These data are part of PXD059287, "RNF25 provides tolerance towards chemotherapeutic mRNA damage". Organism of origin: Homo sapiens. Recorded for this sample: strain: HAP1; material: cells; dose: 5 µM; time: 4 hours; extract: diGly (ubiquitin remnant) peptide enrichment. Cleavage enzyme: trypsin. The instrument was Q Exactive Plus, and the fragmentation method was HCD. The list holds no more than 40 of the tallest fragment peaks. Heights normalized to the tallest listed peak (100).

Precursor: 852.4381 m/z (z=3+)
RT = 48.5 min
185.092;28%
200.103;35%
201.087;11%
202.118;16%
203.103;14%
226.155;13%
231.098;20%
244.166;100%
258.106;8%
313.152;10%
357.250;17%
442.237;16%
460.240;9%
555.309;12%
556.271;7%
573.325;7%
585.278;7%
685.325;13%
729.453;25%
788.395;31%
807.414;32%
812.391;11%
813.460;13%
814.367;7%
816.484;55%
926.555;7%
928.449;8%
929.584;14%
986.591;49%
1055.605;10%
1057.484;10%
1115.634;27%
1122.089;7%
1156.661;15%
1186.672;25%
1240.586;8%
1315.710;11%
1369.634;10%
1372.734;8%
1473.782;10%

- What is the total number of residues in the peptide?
  Residue count: 23.

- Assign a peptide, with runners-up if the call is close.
  (ac)-AAQKDQQK(gg)DAEAEGLSGTTLLPK
Estimated confidence: 0.98
Could also be: none

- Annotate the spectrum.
  - 244.166: y2
- 357.250: y3
- 729.453: y7
- 816.484: y8
- 986.591: y10
- 1115.634: y11
- 1186.672: y12
- 1315.710: y13
- 1122.089: y20(2+)
- 185.092: b2
- 313.152: b3
- 556.271: b5
- 812.391: b7
- 585.278: b9(2+)
- 1240.586: b10
- 1369.634: b11
- 685.325: b11(2+)
- 226.155: y2-H2O
- 200.103: int(AQ)
- 201.087: int(AE)
- 203.103: int(TT)

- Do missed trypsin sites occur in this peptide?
  The number of missed sites is 1: after K4.